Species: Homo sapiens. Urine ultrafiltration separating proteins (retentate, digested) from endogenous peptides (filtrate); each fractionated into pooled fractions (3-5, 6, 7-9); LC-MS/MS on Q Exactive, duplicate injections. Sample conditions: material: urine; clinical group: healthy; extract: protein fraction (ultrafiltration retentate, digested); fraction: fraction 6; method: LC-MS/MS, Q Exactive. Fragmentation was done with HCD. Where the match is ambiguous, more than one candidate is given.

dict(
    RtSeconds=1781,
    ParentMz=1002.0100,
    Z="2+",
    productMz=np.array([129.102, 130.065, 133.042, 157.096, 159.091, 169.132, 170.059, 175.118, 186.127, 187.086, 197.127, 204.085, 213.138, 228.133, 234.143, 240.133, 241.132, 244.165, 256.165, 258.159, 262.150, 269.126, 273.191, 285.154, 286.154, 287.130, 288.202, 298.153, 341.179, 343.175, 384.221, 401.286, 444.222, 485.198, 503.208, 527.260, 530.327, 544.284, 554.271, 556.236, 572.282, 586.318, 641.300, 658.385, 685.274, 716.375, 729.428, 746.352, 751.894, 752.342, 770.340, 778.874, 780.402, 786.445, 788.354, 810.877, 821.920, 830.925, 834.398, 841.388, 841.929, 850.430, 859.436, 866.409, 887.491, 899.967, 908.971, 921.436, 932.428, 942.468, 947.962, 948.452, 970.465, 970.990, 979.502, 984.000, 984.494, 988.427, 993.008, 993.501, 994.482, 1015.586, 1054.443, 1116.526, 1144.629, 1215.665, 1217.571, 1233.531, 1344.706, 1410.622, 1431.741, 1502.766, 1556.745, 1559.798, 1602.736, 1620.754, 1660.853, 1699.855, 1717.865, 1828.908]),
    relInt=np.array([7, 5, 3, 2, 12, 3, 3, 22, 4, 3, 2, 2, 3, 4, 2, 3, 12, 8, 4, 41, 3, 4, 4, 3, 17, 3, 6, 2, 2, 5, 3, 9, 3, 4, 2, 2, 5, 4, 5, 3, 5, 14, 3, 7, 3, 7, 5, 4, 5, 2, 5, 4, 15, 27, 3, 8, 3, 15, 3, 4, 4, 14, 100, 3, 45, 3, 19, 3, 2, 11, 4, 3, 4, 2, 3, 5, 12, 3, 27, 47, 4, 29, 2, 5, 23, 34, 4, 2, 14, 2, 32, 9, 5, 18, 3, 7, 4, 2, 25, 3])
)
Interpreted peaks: 859.436 y17++; 993.501 p-NH3++; 887.491 y8+; 258.159 a2+; 1215.665 y11+; 1431.741 y13+; 1015.586 y9+; 786.445 y7+; 993.008 p-H2O++; 1717.865 y17+; 1144.629 y10+; 175.118 y1+; 908.971 y18++; 1559.798 y15+; 286.154 b2+; 830.925 y16++; 780.402 y15++; 850.430 y17-H2O++; 1344.706 y12+; 159.091 W immonium; 401.286 y3+; 1502.766 y14+; 129.102 internal VG-CO; 658.385 y5+; 716.375 y13++; 288.202 y2+; 554.271 b6-H2O+; 343.175 b3+; 530.327 y4+; 729.428 y6+; 572.282 b6+; 751.894 y14++; 770.340 b8-H2O+; 1116.526 b11+; 1217.571 b12+; 544.284 a6+; 1660.853 y16+; 841.388 b9-H2O+; 788.354 b8+; 1602.736 b16+; 899.967 y18-H2O++; 444.222 b4+; 1828.908 b18+; 641.300 b7-H2O+; 988.427 b10+; 821.920 y16-H2O++; 157.096 internal VG; 1699.855 y17-H2O+
Proposed sequence: WVGTGASEAEKTGAQELLR (confidence 99%)
PTMs: none; Molecular formula: C86H139N25O30; Bonds covered: 18 of 18; From protein: Gelsolin (GSN, P06396); Position in protein: 605-623; Order not fixed by the main ion series: none